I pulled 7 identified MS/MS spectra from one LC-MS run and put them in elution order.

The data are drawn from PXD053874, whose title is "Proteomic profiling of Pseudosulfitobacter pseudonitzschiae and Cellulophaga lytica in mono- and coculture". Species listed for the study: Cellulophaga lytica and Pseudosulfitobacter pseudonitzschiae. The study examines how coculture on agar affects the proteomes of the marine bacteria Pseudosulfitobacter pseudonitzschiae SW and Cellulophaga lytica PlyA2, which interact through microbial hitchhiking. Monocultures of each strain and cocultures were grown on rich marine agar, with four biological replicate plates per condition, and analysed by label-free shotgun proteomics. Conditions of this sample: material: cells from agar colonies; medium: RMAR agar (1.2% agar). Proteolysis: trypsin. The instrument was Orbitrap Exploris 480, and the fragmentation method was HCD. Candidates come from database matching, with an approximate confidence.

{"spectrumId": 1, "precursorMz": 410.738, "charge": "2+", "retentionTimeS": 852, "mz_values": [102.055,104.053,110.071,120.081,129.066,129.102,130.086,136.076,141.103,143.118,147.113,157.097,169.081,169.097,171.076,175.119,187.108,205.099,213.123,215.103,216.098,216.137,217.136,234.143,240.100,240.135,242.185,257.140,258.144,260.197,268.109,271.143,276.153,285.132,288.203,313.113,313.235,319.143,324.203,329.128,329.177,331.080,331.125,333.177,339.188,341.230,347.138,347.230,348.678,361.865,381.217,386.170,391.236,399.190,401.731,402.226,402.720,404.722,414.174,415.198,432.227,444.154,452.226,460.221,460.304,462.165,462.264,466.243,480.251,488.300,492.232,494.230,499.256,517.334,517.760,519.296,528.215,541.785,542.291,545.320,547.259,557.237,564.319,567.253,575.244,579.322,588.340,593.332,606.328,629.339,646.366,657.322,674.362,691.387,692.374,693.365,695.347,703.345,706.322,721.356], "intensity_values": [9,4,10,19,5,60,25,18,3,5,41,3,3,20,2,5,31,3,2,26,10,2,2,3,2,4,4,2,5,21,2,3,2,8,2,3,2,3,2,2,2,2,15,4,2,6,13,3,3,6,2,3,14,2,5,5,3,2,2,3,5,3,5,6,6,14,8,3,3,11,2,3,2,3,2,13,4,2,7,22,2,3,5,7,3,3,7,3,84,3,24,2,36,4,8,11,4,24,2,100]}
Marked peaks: 147.113 y1 | 276.153 y2 | 333.177 y3 | 480.251 y4 | 593.332 y5 | 341.230 b3 | 488.300 b4 | 545.320 b5 | 674.362 b6 | 129.102 y1-H2O | 130.086 y1-NH3 | 258.144 y2-H2O | 324.203 b3-NH3 | 313.235 a3 | 460.304 a4 | 646.366 a6 | 401.731 p-H2O²⁺ | 402.226 p-NH3²⁺ | 102.055 immonium E | 120.081 immonium F
Candidates:
1. RALFGEK (0.95)
2. RAIFGEK (0.05)
The sequence fits with Ile and with Leu.
Share of listed intensity explained: 31%
Bonds covered: 5 of 6
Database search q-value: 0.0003
Further peaks fit a co-eluting peptide: VDSGAMLK [z=2] - 215.103 b2 | 260.197 y2 | 391.236 y3 | 519.296 y5 | 606.328 y6 | 721.356 y7

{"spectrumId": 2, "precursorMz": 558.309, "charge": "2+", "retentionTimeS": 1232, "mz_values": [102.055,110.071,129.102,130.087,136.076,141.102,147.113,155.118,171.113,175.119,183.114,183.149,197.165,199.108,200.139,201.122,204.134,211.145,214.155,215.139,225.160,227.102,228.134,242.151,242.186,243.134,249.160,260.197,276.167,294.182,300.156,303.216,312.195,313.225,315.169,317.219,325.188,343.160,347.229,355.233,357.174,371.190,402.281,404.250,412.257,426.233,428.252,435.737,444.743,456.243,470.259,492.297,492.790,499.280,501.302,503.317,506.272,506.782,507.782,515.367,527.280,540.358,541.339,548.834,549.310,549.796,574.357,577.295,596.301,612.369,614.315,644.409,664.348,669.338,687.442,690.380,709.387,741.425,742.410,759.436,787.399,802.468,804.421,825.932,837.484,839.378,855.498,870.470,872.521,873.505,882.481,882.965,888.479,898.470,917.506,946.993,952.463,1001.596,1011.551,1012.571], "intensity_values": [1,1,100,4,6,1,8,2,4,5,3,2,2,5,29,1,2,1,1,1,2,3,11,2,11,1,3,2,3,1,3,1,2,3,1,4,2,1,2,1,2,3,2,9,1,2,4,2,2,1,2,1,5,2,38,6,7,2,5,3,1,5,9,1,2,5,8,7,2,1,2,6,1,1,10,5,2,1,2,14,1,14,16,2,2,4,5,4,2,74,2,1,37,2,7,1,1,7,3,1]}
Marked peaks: 175.119 y1 | 276.167 y2 | 577.295 y5 | 690.380 y6 | 804.421 y7 | 917.506 y8 | 507.782 y9²⁺ | 199.108 b2 | 312.195 b3 | 426.233 b4 | 787.399 y7-NH3 | 294.182 b3-H2O | 171.113 a2 | 549.796 p-NH3²⁺ | 102.055 immonium E
Candidates:
1. TPINLATETR (0.90)
Share of listed intensity explained: 11%
Bonds covered: 7 of 9
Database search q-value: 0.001
Further peaks fit a co-eluting peptide: NIEDEIVKR [z=2] - 228.134 b2 | 303.216 y2 | 357.174 b3 | 402.281 y3 | 515.367 y4 | 644.409 y5 | 759.436 y6 | 888.479 y7

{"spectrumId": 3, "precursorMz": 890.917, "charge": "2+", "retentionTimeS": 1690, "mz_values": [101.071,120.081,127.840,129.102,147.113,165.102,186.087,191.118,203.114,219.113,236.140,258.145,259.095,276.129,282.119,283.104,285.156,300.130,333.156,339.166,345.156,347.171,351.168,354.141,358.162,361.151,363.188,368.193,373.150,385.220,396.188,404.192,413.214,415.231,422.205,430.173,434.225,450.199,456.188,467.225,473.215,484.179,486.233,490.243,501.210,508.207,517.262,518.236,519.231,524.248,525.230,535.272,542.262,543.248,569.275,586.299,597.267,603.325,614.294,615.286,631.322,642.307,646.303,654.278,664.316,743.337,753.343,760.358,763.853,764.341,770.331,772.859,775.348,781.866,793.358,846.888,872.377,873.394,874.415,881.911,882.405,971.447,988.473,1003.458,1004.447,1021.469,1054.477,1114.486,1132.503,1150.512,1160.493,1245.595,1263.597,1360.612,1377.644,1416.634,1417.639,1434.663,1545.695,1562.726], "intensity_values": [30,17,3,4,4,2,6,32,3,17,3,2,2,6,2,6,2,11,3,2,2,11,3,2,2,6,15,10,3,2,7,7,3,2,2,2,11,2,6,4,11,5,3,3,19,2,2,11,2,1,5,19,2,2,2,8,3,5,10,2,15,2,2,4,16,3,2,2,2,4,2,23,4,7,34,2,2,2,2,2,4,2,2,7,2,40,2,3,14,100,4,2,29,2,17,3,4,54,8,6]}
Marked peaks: 147.113 y1 | 363.188 y3 | 434.225 y4 | 535.272 y5 | 664.316 y6 | 793.358 y7 | 1021.469 y9 | 1150.512 y10 | 1263.597 y11 | 1377.644 y12 | 1434.663 y13 | 1562.726 y14 | 781.866 y14²⁺ | 219.113 b2 | 347.171 b3 | 404.192 b4 | 518.236 b5 | 631.322 b6 | 760.358 b7 | 988.473 b9 | 129.102 y1-H2O | 258.145 y2-H2O | 517.262 y5-H2O | 646.303 y6-H2O | 775.348 y7-H2O | 874.415 y8-H2O | 1003.458 y9-H2O | 1004.447 y9-NH3 | 1132.503 y10-H2O | 1245.595 y11-H2O | 1360.612 y12-NH3 | 1417.639 y13-NH3 | 1545.695 y14-NH3 | 772.859 y14-H2O²⁺ | 846.888 y15-NH3²⁺ | 501.210 b5-NH3 | 614.294 b6-NH3 | 743.337 b7-NH3 | 872.377 b8-NH3 | 971.447 b9-NH3 | 191.118 a2 | 490.243 a5 | 603.325 a6 | 881.911 p-H2O²⁺ | 882.405 p-NH3²⁺ | 186.087 internal QG | 259.095 internal EE | 285.156 internal GNI | 300.130 internal QGN | 333.156 internal FQG | 358.162 internal EEV | 413.214 internal QGNI | 101.071 immonium Q | 120.081 immonium F
Candidates:
1. AFQGNIEEVEETASEK (0.99)
Share of listed intensity explained: 81%
Bonds covered: 12 of 15
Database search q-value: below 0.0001

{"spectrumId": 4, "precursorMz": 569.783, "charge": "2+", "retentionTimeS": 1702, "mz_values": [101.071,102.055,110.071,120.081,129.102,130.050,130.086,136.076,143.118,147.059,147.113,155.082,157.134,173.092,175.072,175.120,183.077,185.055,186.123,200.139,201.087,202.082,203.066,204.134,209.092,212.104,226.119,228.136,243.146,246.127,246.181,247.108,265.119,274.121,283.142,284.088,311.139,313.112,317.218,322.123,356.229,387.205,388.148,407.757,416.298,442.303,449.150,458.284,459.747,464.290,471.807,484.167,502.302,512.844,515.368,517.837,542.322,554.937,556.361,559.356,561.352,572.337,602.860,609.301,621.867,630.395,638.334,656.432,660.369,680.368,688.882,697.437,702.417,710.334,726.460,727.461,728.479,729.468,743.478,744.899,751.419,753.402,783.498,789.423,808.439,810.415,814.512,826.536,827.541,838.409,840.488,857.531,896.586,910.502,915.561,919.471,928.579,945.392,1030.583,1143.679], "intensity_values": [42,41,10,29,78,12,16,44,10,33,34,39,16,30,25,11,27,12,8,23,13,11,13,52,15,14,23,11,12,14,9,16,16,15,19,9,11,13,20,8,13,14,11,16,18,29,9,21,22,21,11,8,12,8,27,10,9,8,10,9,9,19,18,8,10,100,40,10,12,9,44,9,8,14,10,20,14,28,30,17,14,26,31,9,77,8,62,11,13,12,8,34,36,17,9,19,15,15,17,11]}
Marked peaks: 147.113 y1 | 204.134 y2 | 317.218 y3 | 464.290 y4 | 638.334 y5 | 751.419 y6 | 808.439 y7 | 203.066 b2 | 388.148 b4 | 129.102 y1-H2O | 130.086 y1-NH3 | 186.123 y2-H2O | 919.471 y8-NH3 | 185.055 b2-H2O | 313.112 b3-H2O | 175.072 a2 | 101.071 immonium Q | 120.081 immonium F
Candidates:
1. DSQGLC[+71.0371]FIGK (0.90)

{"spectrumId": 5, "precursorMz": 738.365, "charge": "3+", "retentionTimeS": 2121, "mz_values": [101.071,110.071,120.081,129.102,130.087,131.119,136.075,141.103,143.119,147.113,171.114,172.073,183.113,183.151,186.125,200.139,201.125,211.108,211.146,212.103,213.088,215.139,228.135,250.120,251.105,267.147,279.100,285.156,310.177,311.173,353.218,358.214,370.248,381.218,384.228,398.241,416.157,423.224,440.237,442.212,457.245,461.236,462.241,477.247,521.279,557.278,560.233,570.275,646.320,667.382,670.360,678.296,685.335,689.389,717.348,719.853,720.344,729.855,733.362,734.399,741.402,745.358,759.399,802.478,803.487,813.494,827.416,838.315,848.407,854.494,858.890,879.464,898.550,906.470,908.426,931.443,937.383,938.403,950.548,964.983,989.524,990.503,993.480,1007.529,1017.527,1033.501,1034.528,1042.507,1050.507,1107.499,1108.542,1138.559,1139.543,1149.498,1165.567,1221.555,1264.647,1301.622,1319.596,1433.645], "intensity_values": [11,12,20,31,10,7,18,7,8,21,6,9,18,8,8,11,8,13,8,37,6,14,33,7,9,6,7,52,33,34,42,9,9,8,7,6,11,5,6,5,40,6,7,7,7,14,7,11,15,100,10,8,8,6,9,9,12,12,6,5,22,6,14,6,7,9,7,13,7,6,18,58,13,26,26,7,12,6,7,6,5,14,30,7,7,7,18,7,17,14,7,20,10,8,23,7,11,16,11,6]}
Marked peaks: 147.113 y1 | 310.177 y2 | 457.245 y3 | 667.382 y5 | 879.464 y7 | 440.237 y7²⁺ | 1007.529 y8 | 1138.559 y9 | 1301.622 y10 | 719.853 y11²⁺ | 858.890 y13²⁺ | 908.426 y14²⁺ | 993.480 y16²⁺ | 1050.507 y17²⁺ | 228.135 b2 | 285.156 b3 | 398.241 b4 | 129.102 y1-H2O | 130.087 y1-NH3 | 989.524 y8-H2O | 990.503 y8-NH3 | 211.108 b2-NH3 | 267.147 b3-H2O | 381.218 b4-NH3 | 200.139 a2 | 370.248 a4 | 143.119 internal GL-CO | 171.114 internal GL | 172.073 internal NG | 183.151 internal PI-CO | 211.146 internal PI | 213.088 internal PD | 251.105 internal YD-CO | 279.100 internal YD | 358.214 internal PIF | 416.157 internal YDH | 423.224 internal PDPI | 521.279 internal PIFY | 560.233 internal HYMQ | 733.362 internal PDPIFY | 101.071 immonium Q | 110.071 immonium H | 120.081 immonium F | 136.075 immonium Y
Candidates:
1. INGLVYDHYMQPDPIFYK (0.99)
Share of listed intensity explained: 55%
Bonds covered: 14 of 17
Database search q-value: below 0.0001

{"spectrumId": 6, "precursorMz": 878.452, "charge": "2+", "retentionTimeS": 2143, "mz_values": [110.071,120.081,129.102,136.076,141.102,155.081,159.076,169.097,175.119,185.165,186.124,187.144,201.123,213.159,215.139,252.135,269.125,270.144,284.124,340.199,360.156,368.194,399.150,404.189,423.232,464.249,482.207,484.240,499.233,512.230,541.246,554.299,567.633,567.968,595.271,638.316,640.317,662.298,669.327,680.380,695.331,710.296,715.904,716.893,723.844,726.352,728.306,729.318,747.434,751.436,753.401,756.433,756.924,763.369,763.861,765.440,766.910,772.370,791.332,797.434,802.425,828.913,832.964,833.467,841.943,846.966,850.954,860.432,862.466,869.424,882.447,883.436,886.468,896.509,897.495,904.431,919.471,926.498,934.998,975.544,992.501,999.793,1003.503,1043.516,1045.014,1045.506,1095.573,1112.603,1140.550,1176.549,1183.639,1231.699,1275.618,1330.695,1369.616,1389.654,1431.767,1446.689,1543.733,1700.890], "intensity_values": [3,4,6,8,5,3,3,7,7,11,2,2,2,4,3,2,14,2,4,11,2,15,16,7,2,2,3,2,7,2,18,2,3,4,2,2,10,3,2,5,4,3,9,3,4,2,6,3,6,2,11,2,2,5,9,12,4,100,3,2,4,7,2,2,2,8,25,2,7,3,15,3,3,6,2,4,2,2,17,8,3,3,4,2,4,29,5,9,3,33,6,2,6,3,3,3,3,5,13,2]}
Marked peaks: 175.119 y1 | 404.189 y3 | 541.246 y4 | 640.317 y5 | 753.401 y6 | 882.447 y7 | 1045.506 y8 | 1176.549 y9 | 1275.618 y10 | 638.316 y10²⁺ | 1389.654 y11 | 695.331 y11²⁺ | 1446.689 y12 | 723.844 y12²⁺ | 1543.733 y13 | 772.370 y13²⁺ | 828.913 y14²⁺ | 213.159 b2 | 763.369 y13-H2O²⁺ | 763.861 y13-NH3²⁺ | 464.249 b5-NH3 | 185.165 a2 | 155.081 internal PG | 269.125 internal PGN | 368.194 internal PGNV | 499.233 internal PGNVM | 662.298 internal PGNVMY | 110.071 immonium H | 136.076 immonium Y
Candidates:
1. VLPGNVMYELVHNDR (0.99)
Share of listed intensity explained: 53%
Bonds covered: 13 of 14
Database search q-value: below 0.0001

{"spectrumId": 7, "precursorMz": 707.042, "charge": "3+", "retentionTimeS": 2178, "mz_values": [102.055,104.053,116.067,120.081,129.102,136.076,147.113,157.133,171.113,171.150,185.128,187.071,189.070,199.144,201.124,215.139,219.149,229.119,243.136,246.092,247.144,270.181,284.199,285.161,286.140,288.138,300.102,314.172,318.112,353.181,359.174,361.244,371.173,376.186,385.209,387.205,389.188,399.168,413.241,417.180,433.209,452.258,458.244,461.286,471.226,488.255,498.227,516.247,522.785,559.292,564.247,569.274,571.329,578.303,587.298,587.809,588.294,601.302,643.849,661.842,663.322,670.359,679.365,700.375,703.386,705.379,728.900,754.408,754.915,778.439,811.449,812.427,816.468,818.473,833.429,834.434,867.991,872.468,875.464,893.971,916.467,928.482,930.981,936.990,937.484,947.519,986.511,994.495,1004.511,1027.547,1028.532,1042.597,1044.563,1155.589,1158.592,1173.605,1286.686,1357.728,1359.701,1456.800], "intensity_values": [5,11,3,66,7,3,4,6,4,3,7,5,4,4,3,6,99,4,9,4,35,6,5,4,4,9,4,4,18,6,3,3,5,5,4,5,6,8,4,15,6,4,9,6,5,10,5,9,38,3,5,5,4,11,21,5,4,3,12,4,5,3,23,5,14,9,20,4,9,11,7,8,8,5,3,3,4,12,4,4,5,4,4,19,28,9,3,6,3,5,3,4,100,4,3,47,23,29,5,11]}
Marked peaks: 147.113 y1 | 461.286 y4 | 703.386 y6 | 816.468 y7 | 947.519 y8 | 1044.563 y9 | 522.785 y9²⁺ | 1173.605 y10 | 587.298 y10²⁺ | 1286.686 y11 | 643.849 y11²⁺ | 1357.728 y12 | 679.365 y12²⁺ | 1456.800 y13 | 728.900 y13²⁺ | 778.439 y14²⁺ | 872.468 y16²⁺ | 936.990 y17²⁺ | 986.511 y18²⁺ | 247.144 b2 | 376.186 b3 | 433.209 b4 | 564.247 b5 | 663.322 b6 | 833.429 b8 | 129.102 y1-H2O | 571.329 y5-H2O | 1027.547 y9-NH3 | 1155.589 y10-H2O | 578.303 y10-H2O²⁺ | 670.359 y12-H2O²⁺ | 219.149 a2 | 157.133 internal AI-CO | 171.113 internal VA | 171.150 internal VV-CO | 185.128 internal AI | 187.071 internal EG | 189.070 internal GM | 199.144 internal VV | 201.124 internal VE-CO | 215.139 internal IE-CO | 229.119 internal VE | 243.136 internal IE | 270.181 internal VVA | 284.199 internal VAI | 286.140 internal VEG | 288.138 internal GMV | 300.102 internal EGM-H2O | 314.172 internal AIE | 318.112 internal EGM | 359.174 internal MIN | 387.205 internal GMVV | 413.241 internal VAIE | 417.180 internal VEGM | 471.226 internal IEPM | 102.055 immonium E | 104.053 immonium M | 120.081 immonium F | 937.484 y17²⁺+i
Candidates:
1. FVEGMVVAIEPMINQGTRK (0.99)
Share of listed intensity explained: 80%
Bonds covered: 15 of 18
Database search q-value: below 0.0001